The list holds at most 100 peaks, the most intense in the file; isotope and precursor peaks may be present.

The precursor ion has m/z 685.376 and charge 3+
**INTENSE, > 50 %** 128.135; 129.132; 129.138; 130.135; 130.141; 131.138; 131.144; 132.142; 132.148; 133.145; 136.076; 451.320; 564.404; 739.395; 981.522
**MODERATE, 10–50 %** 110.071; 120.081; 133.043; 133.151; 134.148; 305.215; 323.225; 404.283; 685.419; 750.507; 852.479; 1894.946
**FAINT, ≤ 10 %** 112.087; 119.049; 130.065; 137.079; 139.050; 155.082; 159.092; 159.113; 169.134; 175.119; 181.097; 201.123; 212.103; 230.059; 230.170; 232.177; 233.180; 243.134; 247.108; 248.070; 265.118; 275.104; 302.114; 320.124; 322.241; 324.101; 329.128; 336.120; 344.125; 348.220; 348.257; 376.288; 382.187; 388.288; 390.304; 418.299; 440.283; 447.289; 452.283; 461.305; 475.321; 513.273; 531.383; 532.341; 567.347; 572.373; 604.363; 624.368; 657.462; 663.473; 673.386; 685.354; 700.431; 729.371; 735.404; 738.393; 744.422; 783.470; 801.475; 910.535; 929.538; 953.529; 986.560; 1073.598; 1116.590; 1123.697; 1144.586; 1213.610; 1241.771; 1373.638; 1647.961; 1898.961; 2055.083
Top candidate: (+304.21)-VYGDIEYC(+57.02)SVIK(+304.21)
Estimated probability: 99%
PTMs: a TMTpro tag on the N-terminus, carbamidomethylation on C8 and a TMTpro tag on K12
Theoretical neutral mass: 2053.1051 Da
Cleavages seen: 11 of 11
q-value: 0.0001
Protein match: RNA-binding protein 45 (Rbm45, Q8CFD1)
Residues: 142-153
Assigned peaks: 128.135: tag reporter; 129.132: tag reporter; 129.138: tag reporter; 130.135: tag reporter; 130.141: tag reporter; 131.138: tag reporter; 131.144: tag reporter; 132.142: tag reporter; 132.148: tag reporter; 133.043: C(cam) immonium; 133.145: tag reporter; 133.151: tag reporter; 134.148: tag reporter; 136.076: Y immonium; 137.079: Y immonium isotope; 230.059: int(C(+57.02)S-H2O); 243.134: int(IE); 248.070: int(C(+57.02)S); 305.215: cleaved tag; 324.101: int(YC(+57.02)); 336.120: int(YGD); 376.288: a1+; 404.283: b1+; 451.320: y1+; 564.404: y2+; 567.347: b2+; 624.368: b3+; 663.473: y3+; 739.395: b4+; 750.507: y4+; 852.479: b5+; 910.535: y5+; 953.529: a6+; 981.522: b6+; 1073.598: y6+; 1116.590: a7+; 1144.586: b7+; 1373.638: b9-H2O+

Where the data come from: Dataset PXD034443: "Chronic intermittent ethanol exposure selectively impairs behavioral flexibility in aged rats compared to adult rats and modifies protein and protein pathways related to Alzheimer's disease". The sample comes from Rattus norvegicus. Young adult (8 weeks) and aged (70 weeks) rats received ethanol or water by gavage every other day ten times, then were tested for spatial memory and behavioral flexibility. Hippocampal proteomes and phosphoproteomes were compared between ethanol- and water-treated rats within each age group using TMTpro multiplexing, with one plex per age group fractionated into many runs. Sample details: material: hippocampus; time: aged (70 weeks old at start); tmt mix: ethanol gavage and water gavage rats; fraction: 3. Proteolytic enzyme: trypsin. The data come from Q Exactive HF.